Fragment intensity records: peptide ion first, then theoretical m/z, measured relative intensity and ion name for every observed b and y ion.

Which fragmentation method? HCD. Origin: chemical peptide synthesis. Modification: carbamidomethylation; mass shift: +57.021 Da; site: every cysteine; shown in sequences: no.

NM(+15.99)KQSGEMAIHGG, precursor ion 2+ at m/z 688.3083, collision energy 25
[262.086, 52] <b(2)>
[270.120, 100] <y(3)>
[518.239, 32] <b(4)>
[557.769, 41] <y(11)(2+)>
[585.281, 17] <y(6)>
[605.271, 16] <b(5)>
[622.282, 46] <b(11)(2+)>
[650.792, 18] <b(12)(2+)>
[771.345, 23] <y(8)>
[858.377, 43] <y(9)>
[986.436, 29] <y(10)>
[1106.497, 51] <b(10)>
[1114.531, 32] <y(11)>

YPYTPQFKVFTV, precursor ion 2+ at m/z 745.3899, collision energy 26
[118.086, 2] <y(1)>
[219.134, 30] <y(2)>
[261.123, 39] <b(2)>
[366.202, 11] <y(3)>
[424.187, 22] <b(3)>
[465.271, 1] <y(4)>
[483.276, 20] <y(8)(2+)>
[513.258, 2] <b(8)(2+)>
[525.234, 59] <b(4)>
[533.800, 5] <y(9)(2+)>
[562.792, 14] <b(9)(2+)>
[593.366, 10] <y(5)>
[615.332, 2] <y(10)(2+)>
[636.327, 16] <b(10)(2+)>
[663.858, 45] <y(11)(2+)>
[686.850, 13] <b(11)(2+)>
[740.434, 7] <y(6)>
[750.346, 8] <b(6)>
[868.493, 2] <y(7)>
[897.414, 13] <b(7)>
[965.545, 100] <y(8)>
[1025.509, 13] <b(8)>
[1066.593, 25] <y(9)>
[1124.578, 21] <b(9)>
[1229.656, 22] <y(10)>
[1271.646, 19] <b(10)>
[1326.709, 2] <y(11)>
[1372.694, 1] <b(11)>

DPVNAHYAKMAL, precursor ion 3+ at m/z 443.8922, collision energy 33
[132.102, 100] <y(1)>
[203.139, 33] <y(2)>
[213.087, 20] <b(2)>
[312.155, 4] <b(3)>
[334.180, 2] <y(3)>
[348.691, 3] <y(6)(2+)>
[417.221, 25] <y(7)(2+)>
[426.198, 3] <b(4)>
[452.739, 12] <y(8)(2+)>
[462.274, 8] <y(4)>
[509.761, 20] <y(9)(2+)>
[533.312, 13] <y(5)>
[559.295, 27] <y(10)(2+)>
[696.375, 16] <y(6)>
[833.434, 5] <y(7)>

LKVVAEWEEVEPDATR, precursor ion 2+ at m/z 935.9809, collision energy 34
[175.119, 34] <y(1)>
[242.186, 71] <b(2)>
[341.255, 67] <b(3)>
[347.204, 85] <y(3)>
[440.323, 17] <b(4)>
[511.360, 10] <b(5)>
[559.283, 100] <y(5)>
[640.403, 13] <b(6)>
[688.326, 32] <y(6)>
[787.394, 31] <y(7)>
[826.482, 6] <b(7)>
[916.437, 53] <y(8)>
[1045.480, 53] <y(9)>
[1084.567, 4] <b(9)>
[1231.559, 92] <y(10)>
[1360.602, 66] <y(11)>
[1431.639, 98] <y(12)>
[1530.707, 63] <y(13)>
[1629.776, 31] <y(14)>

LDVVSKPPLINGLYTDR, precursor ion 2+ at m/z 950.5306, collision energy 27
[175.119, 3] <y(1)>
[328.187, 20] <b(3)>
[427.255, 7] <b(4)>
[514.287, 11] <b(5)>
[629.843, 19] <y(11)(2+)>
[642.382, 4] <b(6)>
[693.891, 6] <y(12)(2+)>
[737.407, 10] <y(13)(2+)>
[836.475, 8] <y(15)(2+)>
[951.489, 4] <y(8)>
[1161.626, 6] <y(10)>
[1258.679, 100] <y(11)>
[1386.774, 4] <y(12)>
[1473.806, 7] <y(13)>

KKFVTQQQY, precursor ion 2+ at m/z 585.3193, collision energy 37
[182.081, 100] <y(1)>
[257.197, 66] <b(2)>
[302.694, 7] <b(5)(2+)>
[310.140, 21] <y(2)>
[366.724, 22] <b(6)(2+)>
[404.266, 33] <b(3)>
[430.753, 38] <b(7)(2+)>
[438.198, 7] <y(3)>
[494.782, 5] <b(8)(2+)>
[503.334, 81] <b(4)>
[604.382, 33] <b(5)>
[732.440, 62] <b(6)>
[860.499, 63] <b(7)>
[988.557, 11] <b(8)>
[1041.536, 7] <y(8)>

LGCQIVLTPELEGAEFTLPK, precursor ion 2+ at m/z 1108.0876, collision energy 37
[147.113, 11] <y(1)>
[171.113, 17] <b(2)>
[244.166, 82] <y(2)>
[331.143, 68] <b(3)>
[357.250, 13] <y(3)>
[458.297, 14] <y(4)>
[459.202, 100] <b(4)>
[572.286, 39] <b(5)>
[605.366, 23] <y(5)>
[671.354, 18] <b(6)>
[716.372, 1] <y(13)(2+)>
[734.408, 12] <y(6)>
[784.439, 3] <b(7)>
[805.445, 5] <y(7)>
[862.467, 15] <y(8)>
[885.486, 2] <b(8)>
[991.509, 6] <y(9)>
[1104.594, 6] <y(10)>
[1233.636, 2] <y(11)>
[1330.689, 29] <y(12)>
[1431.737, 10] <y(13)>
[1544.821, 7] <y(14)>
[1643.889, 4] <y(15)>
[1756.973, 1] <y(16)>

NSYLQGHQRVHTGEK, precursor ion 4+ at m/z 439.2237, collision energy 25
[147.113, 5] <y(1)>
[202.082, 13] <b(2)>
[217.616, 1] <y(4)(2+)>
[333.177, 1] <y(3)>
[364.528, 2] <y(9)(3+)>
[365.146, 3] <b(3)>
[383.535, 21] <y(10)(3+)>
[434.225, 4] <y(4)>
[463.916, 100] <y(12)(3+)>
[477.759, 6] <y(8)(2+)>
[518.271, 66] <y(13)(3+)>
[546.289, 7] <y(9)(2+)>
[547.281, 47] <y(14)(3+)>
[571.283, 1] <y(5)>
[574.800, 37] <y(10)(2+)>
[638.829, 43] <y(11)(2+)>
[695.371, 32] <y(12)(2+)>
[776.903, 1] <y(13)(2+)>

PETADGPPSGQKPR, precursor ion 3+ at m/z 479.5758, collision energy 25
[175.119, 1] <y(1)>
[200.637, 1] <y(3)(2+)>
[227.103, 36] <b(2)>
[272.172, 6] <y(2)>
[293.177, 3] <y(5)(2+)>
[328.150, 9] <b(3)>
[385.219, 4] <y(7)(2+)>
[399.187, 2] <b(4)>
[400.267, 3] <y(3)>
[433.746, 19] <y(8)(2+)>
[462.257, 55] <y(9)(2+)>
[514.214, 14] <b(5)>
[519.770, 23] <y(10)(2+)>
[528.325, 3] <y(4)>
[555.289, 21] <y(11)(2+)>
[571.236, 23] <b(6)>
[585.347, 9] <y(5)>
[605.812, 100] <y(12)(2+)>
[668.289, 2] <b(7)>
[670.334, 26] <y(13)(2+)>
[672.379, 12] <y(6)>
[769.432, 27] <y(7)>
[866.484, 2] <y(8)>
[923.506, 2] <y(9)>
[1038.533, 1] <y(10)>

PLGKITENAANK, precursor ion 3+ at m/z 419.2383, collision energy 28
[147.113, 75] <y(1)>
[211.144, 29] <b(2)>
[332.193, 30] <y(3)>
[370.221, 21] <b(7)(2+)>
[403.230, 49] <y(4)>
[523.285, 92] <y(10)(2+)>
[579.828, 100] <y(11)(2+)>
[646.315, 27] <y(6)>
[747.363, 54] <y(7)>
[860.447, 20] <y(8)>

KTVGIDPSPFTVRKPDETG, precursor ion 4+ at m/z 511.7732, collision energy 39
[177.087, 16] <y(2)>
[230.150, 10] <b(2)>
[306.130, 2] <y(3)>
[307.679, 2] <b(6)(2+)>
[329.218, 11] <b(3)>
[356.205, 2] <b(7)(2+)>
[386.240, 50] <b(4)>
[416.219, 5] <y(11)(3+)>
[477.581, 4] <y(13)(3+)>
[499.324, 43] <b(5)>
[501.764, 9] <y(9)(2+)>
[518.209, 9] <y(5)>
[521.782, 4] <b(10)(2+)>
[572.306, 6] <b(11)(2+)>
[575.299, 15] <y(10)(2+)>
[614.351, 80] <b(6)>
[623.825, 100] <y(11)(2+)>
[646.304, 8] <y(6)>
[667.341, 26] <y(12)(2+)>
[711.404, 4] <b(7)>
[715.867, 14] <y(13)(2+)>
[798.436, 4] <b(8)>
[802.405, 10] <y(7)>
[901.474, 11] <y(8)>
[1002.521, 32] <y(9)>
[1149.590, 19] <y(10)>
[1246.643, 10] <y(11)>
[1333.675, 2] <y(12)>

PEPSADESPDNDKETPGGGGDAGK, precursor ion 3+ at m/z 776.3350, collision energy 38
[147.113, 10] <y(1)>
[204.134, 20] <y(2)>
[227.103, 26] <b(2)>
[275.171, 28] <y(3)>
[358.172, 13] <y(9)(2+)>
[390.198, 5] <y(4)>
[447.220, 5] <y(5)>
[504.241, 8] <y(6)>
[561.263, 10] <y(7)>
[618.284, 22] <y(8)>
[715.337, 100] <y(9)>
[757.840, 20] <y(16)(2+)>
[801.356, 4] <y(17)(2+)>
[813.326, 7] <b(8)>
[816.385, 25] <y(10)>
[945.427, 10] <y(11)>
[958.909, 4] <y(20)(2+)>
[1073.522, 7] <y(12)>
[1188.549, 5] <y(13)>
[1514.672, 14] <y(16)>

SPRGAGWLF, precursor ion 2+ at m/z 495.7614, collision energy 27
[166.086, 61] <y(1)>
[279.170, 18] <y(2)>
[341.193, 1] <b(3)>
[356.680, 23] <b(7)(2+)>
[413.222, 17] <b(8)(2+)>
[465.250, 1] <y(3)>
[469.252, 3] <b(5)>
[526.273, 6] <b(6)>
[712.353, 100] <b(7)>
[806.431, 1] <y(7)>
[825.437, 64] <b(8)>

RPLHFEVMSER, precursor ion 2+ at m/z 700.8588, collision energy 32
[175.119, 100] <y(1)>
[254.161, 5] <b(2)>
[304.162, 5] <y(2)>
[367.245, 5] <b(3)>
[390.711, 19] <b(6)(2+)>
[440.245, 11] <b(7)(2+)>
[504.304, 7] <b(4)>
[517.740, 18] <y(8)(2+)>
[613.803, 5] <b(10)(2+)>
[621.302, 12] <y(5)>
[622.808, 10] <y(10)(2+)>
[750.345, 10] <y(6)>
[780.415, 23] <b(6)>
[879.484, 7] <b(7)>
[897.413, 18] <y(7)>
[1010.524, 7] <b(8)>
[1034.472, 15] <y(8)>
[1097.556, 4] <b(9)>
[1147.556, 8] <y(9)>
[1226.599, 26] <b(10)>
[1244.609, 48] <y(10)>